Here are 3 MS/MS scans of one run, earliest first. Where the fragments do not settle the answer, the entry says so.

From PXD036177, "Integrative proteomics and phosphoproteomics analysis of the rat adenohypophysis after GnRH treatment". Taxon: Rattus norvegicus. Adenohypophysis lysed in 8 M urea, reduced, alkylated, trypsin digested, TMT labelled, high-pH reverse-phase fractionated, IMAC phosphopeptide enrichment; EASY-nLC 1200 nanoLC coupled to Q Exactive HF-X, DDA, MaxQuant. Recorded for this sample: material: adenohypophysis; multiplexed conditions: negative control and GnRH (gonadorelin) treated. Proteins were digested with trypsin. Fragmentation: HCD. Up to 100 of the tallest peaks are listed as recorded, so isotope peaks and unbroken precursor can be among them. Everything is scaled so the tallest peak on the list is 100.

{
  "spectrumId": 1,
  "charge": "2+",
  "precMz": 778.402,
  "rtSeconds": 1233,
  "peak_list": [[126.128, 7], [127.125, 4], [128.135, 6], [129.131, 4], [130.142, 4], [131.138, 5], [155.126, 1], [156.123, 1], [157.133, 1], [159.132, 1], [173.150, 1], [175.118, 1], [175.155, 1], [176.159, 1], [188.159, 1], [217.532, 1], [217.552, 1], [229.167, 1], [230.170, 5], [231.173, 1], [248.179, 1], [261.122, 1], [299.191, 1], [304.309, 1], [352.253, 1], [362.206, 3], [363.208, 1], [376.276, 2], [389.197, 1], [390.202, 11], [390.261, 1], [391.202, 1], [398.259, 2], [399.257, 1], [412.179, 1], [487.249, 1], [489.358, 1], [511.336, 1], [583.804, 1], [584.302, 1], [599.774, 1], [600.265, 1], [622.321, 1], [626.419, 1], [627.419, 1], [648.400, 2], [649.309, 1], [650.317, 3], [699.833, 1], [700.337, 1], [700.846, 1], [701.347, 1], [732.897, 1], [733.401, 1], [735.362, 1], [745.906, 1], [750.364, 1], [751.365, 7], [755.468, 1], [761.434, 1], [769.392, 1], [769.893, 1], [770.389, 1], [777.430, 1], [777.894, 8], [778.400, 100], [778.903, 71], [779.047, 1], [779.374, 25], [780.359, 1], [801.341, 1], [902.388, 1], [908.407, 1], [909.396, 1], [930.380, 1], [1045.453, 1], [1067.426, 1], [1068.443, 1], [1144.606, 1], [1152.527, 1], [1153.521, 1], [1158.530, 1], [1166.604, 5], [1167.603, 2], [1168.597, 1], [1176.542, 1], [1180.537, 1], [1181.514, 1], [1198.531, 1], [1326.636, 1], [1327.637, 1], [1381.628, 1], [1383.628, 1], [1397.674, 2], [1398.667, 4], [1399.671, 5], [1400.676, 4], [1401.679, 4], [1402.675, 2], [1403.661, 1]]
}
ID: [TMT6plex]-C[Carbamidomethyl]PYEEHIK[TMT6plex] + a sodium ion in place of a proton (+21.982 Da) (site open)
Conf.: 0.90
From protein: Albumin (Alb, P02770); Precursor neutral mass: 1554.789 Da
Explained peaks: 778.400 (prec 2+), 778.903 (prec 2+ M+1), 390.202 (b1), 126.128 (reporter), 128.135 (reporter), 230.170 (tag ion), 1166.604 (y7), 131.138 (reporter), 127.125 (reporter), 129.131 (reporter), 130.142 (reporter), 362.206 (a1), 650.317 (b3), 1167.603 (y7 M+1), 376.276 (y1), 622.321 (a3), 769.893 (prec-NH3 2+), 769.392 (prec-H2O 2+), 1152.527 (a7), 583.804 (y7 2+), 626.419 (y3), 930.380 (b5), 801.341 (b4), 391.202 (b1 M+1), 1180.537 (b7), 770.389 (prec-NH3 2+ M+1), 755.468 (y4), 489.358 (y2), 487.249 (b2), 1168.597 (y7 M+2), 1067.426 (b6), 902.388 (a5), 231.173 (tag ion M+1), 1153.521 (a7 M+1), 627.419 (y3 M+1), 363.208 (a1 M+1), 584.302 (y7 2+ M+1)

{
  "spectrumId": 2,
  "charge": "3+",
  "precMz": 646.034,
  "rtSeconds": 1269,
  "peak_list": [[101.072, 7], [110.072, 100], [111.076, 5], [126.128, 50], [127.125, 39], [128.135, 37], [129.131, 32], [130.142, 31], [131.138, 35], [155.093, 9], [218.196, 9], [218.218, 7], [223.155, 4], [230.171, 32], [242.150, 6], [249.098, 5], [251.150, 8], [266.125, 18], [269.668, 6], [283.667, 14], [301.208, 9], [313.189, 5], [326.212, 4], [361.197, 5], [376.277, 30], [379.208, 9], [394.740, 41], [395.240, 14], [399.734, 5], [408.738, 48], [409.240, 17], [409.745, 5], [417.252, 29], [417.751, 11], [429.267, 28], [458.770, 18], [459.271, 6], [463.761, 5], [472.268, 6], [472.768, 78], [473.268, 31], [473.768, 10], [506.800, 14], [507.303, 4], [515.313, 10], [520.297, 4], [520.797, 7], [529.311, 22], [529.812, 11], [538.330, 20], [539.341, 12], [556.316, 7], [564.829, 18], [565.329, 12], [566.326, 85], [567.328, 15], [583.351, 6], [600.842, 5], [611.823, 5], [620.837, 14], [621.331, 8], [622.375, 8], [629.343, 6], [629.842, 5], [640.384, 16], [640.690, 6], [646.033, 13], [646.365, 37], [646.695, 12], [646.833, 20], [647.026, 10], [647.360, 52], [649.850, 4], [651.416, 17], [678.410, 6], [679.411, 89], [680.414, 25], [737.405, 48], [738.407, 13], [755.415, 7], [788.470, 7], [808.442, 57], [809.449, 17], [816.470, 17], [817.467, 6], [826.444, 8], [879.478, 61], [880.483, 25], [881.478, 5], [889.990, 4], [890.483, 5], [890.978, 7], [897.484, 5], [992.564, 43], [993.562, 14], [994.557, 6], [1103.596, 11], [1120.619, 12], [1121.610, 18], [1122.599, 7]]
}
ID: no confident match
Precursor neutral mass: 1935.080 Da

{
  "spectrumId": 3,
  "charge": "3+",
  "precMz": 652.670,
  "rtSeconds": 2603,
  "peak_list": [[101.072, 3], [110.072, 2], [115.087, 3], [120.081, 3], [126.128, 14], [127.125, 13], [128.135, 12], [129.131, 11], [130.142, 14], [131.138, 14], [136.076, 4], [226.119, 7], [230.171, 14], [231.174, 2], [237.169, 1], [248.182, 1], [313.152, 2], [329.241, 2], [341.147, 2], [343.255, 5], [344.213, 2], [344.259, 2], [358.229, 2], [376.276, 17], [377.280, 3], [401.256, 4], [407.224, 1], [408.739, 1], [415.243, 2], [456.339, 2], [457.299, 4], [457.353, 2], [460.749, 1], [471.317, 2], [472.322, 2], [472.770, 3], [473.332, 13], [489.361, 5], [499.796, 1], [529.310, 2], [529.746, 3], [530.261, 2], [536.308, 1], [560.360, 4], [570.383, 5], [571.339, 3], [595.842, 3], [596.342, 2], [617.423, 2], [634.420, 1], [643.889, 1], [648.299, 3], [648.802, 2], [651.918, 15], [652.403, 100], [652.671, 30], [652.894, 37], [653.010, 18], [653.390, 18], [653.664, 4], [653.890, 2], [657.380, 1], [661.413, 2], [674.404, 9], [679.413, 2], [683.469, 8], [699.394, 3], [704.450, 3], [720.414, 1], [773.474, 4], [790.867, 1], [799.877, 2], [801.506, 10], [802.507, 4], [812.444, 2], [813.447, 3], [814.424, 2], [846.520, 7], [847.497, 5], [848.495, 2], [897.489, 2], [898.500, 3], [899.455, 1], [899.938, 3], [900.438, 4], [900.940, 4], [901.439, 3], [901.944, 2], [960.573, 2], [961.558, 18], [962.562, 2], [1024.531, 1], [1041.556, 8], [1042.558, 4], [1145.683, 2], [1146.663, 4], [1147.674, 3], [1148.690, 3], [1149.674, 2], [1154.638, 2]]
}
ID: none found
Precursor neutral mass: 1954.988 Da